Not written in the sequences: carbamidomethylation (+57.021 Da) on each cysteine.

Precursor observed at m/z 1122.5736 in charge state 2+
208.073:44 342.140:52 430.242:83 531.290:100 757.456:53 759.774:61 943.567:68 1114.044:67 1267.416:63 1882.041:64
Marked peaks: -
Potential peptides: unknown
Observed mass: 2243.133 Da

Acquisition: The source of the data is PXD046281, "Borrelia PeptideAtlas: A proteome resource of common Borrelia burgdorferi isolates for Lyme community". Sampled organism(s): Borreliella burgdorferi. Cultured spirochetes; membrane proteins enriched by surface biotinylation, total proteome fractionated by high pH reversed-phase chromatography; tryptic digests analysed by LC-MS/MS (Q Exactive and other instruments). Sample details: strain: B31; time: stationary phase; method: Q Exactive.